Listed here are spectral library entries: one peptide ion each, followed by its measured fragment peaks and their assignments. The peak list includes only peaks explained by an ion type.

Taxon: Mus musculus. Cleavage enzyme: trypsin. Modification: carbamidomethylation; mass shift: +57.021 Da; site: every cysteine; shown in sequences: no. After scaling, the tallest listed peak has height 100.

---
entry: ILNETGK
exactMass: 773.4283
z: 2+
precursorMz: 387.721
peaks:
  - [102.055, 16, "Imm-E"]
  - [129.102, 100, "y1-H2O"]
  - [130.086, 40, "y1-NH3"]
  - [147.113, 57, "y1"]
  - [186.123, 15, "y2-H2O"]
  - [199.180, 46, "a2"]
  - [204.134, 15, "y2"]
  - [227.175, 9, "b2"]
  - [305.182, 23, "y3"]
  - [548.263, 51, "y5"]
  - [643.345, 9, "y6-H2O"]
  - [661.354, 56, "y6"]
Assignment confidence: 95%

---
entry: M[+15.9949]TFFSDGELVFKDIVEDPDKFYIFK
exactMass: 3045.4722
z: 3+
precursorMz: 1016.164
peaks:
  - [120.081, 67, "Imm-F"]
  - [129.102, 45, "y1-H2O"]
  - [130.086, 11, "y1-NH3"]
  - [136.076, 22, "Imm-Y"]
  - [147.113, 22, "y1"]
  - [185.092, 14, "b2-CH4SO"]
  - [221.096, 26, "a2"]
  - [231.080, 8, "b2-H2O"]
  - [249.090, 100, "b2"]
  - [276.170, 12, "y2-H2O"]
  - [294.180, 19, "y2"]
  - [300.155, 7, "int(GEL)"]
  - [332.159, 7, "b3-CH4SO"]
  - [341.181, 8, "int(PDK)"]
  - [368.163, 7, "a3"]
  - [378.149, 12, "b3-H2O"]
  - [396.157, 38, "b3"]
  - [407.265, 9, "y3"]
  - [570.328, 9, "y4"]
  - [717.396, 10, "y5"]
  - [764.395, 19, "int(PDKFYI)"]
  - [845.485, 12, "y6"]
  - [1057.573, 43, "y8"]
  - [1151.608, 9, "y19^2+"]
  - [1172.590, 8, "y9"]
  - [1173.593, 11, "y9 iso1"]
  - [1252.647, 14, "y21^2+"]
  - [1317.665, 8, "y22-NH3^2+"]
  - [1326.157, 8, "y22^2+"]
  - [1400.686, 25, "y11"]
Assignment confidence: 99%